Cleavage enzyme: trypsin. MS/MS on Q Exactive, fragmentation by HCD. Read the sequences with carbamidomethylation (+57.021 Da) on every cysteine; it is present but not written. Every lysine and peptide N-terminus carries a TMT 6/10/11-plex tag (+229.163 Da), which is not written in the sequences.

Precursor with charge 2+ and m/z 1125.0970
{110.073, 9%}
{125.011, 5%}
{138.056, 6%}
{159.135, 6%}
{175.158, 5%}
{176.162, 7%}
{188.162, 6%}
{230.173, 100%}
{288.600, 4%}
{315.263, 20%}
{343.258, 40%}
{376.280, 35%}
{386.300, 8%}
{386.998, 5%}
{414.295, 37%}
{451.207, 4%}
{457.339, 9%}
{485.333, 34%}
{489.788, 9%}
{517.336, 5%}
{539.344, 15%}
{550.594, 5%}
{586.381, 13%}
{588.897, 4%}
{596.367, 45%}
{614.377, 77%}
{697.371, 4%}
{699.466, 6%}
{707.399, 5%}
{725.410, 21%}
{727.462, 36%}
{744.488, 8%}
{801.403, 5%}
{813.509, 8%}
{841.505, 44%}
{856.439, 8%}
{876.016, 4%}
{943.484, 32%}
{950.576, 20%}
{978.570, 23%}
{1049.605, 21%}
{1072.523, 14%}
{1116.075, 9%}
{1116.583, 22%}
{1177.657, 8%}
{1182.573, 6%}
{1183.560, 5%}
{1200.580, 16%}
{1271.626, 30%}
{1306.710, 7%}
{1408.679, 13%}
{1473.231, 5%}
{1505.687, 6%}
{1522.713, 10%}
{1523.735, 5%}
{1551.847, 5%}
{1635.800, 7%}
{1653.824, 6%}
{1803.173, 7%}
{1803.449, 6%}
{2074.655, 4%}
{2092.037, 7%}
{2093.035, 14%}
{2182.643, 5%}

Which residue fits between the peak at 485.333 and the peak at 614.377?
The residue mass of glutamate (E) is 129.043, which matches the gap of 129.044.

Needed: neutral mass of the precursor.
2248.179 Da, found by subtracting 1.00728 from the m/z and multiplying the difference by 2.

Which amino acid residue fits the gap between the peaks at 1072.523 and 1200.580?
That is a gap of 128.057, so it matches glutamine (Q) (residue mass 128.059).

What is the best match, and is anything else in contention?
LAAELNHAQESMEGYK (prob. 99%)

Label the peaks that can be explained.
imm H 110.073, intact tag 230.173, a1 315.263, b1 343.258, y1 376.280, a2 386.300, b2 414.295, int(NHAQ) 451.207, a3 457.339, b3 485.333, y2 539.344, a4 586.381, y3 596.367, b4 614.377, b11^2+ 697.371, a5 699.466, y4-18 707.399, y4 725.410, b5 727.462, a6 813.509, b6 841.505, y5 856.439, y6 943.484, a7 950.576, b7 978.570, b8 1049.605, y7 1072.523, precursor-18^2+ 1116.075, precursor-17^2+ 1116.583, b9 1177.657, y8-18 1182.573, y8-17 1183.560, y8 1200.580, y9 1271.626, b10 1306.710, y10 1408.679, y11-17 1505.687, y11 1522.713, y12 1635.800, b13 1653.824

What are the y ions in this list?
y1, y2, y3, y4, y5, y6, y7, y8, y9, y10, y11 and y12.

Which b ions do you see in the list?
b1, b2, b3, b4, b5, b6, b7, b8, b9, b10, b11 and b13.

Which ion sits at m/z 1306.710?
The peak at m/z 1306.710 is assigned to b10, which represents the first 10 residues (LAAELNHAQE), charge 1+.